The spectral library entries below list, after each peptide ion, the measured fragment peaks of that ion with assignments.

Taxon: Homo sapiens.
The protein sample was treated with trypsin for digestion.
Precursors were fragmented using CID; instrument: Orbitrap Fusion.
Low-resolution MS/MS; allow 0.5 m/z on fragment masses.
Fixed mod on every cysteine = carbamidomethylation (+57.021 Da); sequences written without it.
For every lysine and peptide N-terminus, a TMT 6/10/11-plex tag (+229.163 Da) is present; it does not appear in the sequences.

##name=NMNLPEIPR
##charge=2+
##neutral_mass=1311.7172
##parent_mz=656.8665
mass/charge	Height	annotation
227.19	2.68
230.26	7.24
255.19	11.98	y2-NH3
272.18	10.59	y2
316.34	3.91	a1
344.33	14.92	b1
349.32	4.24
368.21	3.35	y3-NH3
376.35	5.89
385.31	40.67	y3
386.21	6.04	y3 13C
432.39	2.10
447.36	5.15	a2
475.36	10.14	b2
492.43	2.71
506.05	5.67
561.47	3.24	a3
569.29	2.50
589.31	32.01	b3
590.42	5.33	b3 13C
594.34	2.25	y5-NH3
604.01	2.75
611.38	28.96	y5
612.48	6.60	y5 13C
618.42	2.72
621.79	3.38
625.30	2.34
626.31	2.30
635.72	7.36
638.94	2.23
639.98	3.83
642.25	3.50
645.00	4.44
648.52	52.64
674.42	10.46	a4
701.26	2.34
702.31	50.49	b4
703.43	7.14	b4 13C
719.71	3.98
724.38	10.33	y6
806.31	3.59
821.29	3.96
838.53	19.64	y7
849.05	2.85
900.51	9.44	a6
911.21	6.29
928.62	100.00	b6
937.16	2.69
958.20	2.35
969.31	15.69	y8
970.41	3.32	y8 13C
1013.35	5.95
1024.25	2.93
1041.63	43.24	b7
1083.21	9.36
1084.55	2.07
1137.22	2.02
1138.25	3.33
1154.30	14.61
1155.28	21.22
1156.27	14.83
1157.28	13.48
1158.32	13.85
1159.47	3.25
//
P(correct): 99%

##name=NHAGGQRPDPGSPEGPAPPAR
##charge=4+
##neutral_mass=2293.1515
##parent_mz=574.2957
mass/charge	Height	annotation
220.78	8.65	y4 2+
227.20	3.90
284.19	8.28
304.90	23.21	y6 2+
333.46	17.65	y7 2+
343.28	5.07	y3
388.34	22.11
437.60	8.73
440.36	54.10	y4
441.36	9.42	y4 13C
446.65	71.24	y9 2+
462.86	5.53
468.77	12.10	b12 3+
481.28	4.27
489.98	5.82	y10 2+
495.14	9.06
501.23	4.80
511.29	8.63	y5
512.42	2.71	y5 13C
521.43	4.22
530.27	3.57
531.75	2.74
534.85	6.76
538.05	5.21
539.50	69.87
541.24	11.76
542.68	10.11
544.32	51.32	b14 3+
546.40	4.22
547.78	3.23
551.31	2.98
552.76	11.72
553.84	7.24
556.93	37.21
558.75	4.16
560.08	3.15
563.19	82.32
565.85	31.32
582.36	26.51
589.20	2.87
595.50	27.78	b16 3+
603.50	4.66
608.31	36.52	y6
609.65	23.27	b4
613.41	12.22
619.39	53.61	b17 3+
658.95	7.19	b11 2+
665.30	15.65	y7
666.32	5.48
675.27	2.71
688.79	2.95
693.60	54.98	b12-H2O 2+
697.02	4.38
702.52	100.00	b12 2+
712.79	3.93
713.91	6.56
794.24	3.94
806.40	4.13
815.71	59.13	b14 2+
834.86	6.08
835.77	2.75
844.30	67.04	b15 2+
927.60	3.15
928.43	3.94
//
P(correct): 99%

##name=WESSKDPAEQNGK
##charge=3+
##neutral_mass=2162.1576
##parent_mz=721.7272
mass/charge	Height	annotation
230.25	2.43
376.29	2.00
390.24	2.94
416.31	1.88
433.34	2.05	y2
466.33	1.75
503.33	1.77
538.99	1.97
545.22	3.47	b2
547.57	4.35
560.38	2.17
587.46	2.03
595.60	2.24
596.47	100.00	b6 2+
597.85	2.19
606.31	2.25
631.93	2.64
640.60	11.83
666.66	2.09
668.18	3.08
675.31	4.17	y4
676.43	1.57	y4 13C
680.15	2.39
680.83	1.87
689.67	8.75
691.15	4.28
698.12	1.62
699.97	7.48
701.53	4.18
703.89	5.49
705.42	1.63
706.23	1.57
707.17	2.08
709.97	6.51
712.72	8.29
745.21	9.34	b9 2+
766.36	1.84
796.83	1.67
804.35	2.10	y5
808.94	3.05	b10 2+
810.13	5.11	y11 2+
865.73	3.34
874.15	2.47
874.93	2.25
894.55	1.77
910.13	2.30
939.18	3.95
940.31	3.36
955.44	3.72	y7-NH3
967.42	4.82
972.32	37.74	y7
973.46	12.01	y7 13C
976.09	2.37
977.12	1.94
994.97	5.00
996.13	1.79
1003.11	12.84
1004.03	10.60
1004.96	8.37
1034.14	1.60
1191.38	2.55
1284.36	2.57
1285.35	1.97
1287.38	1.60
//
P(correct): 99%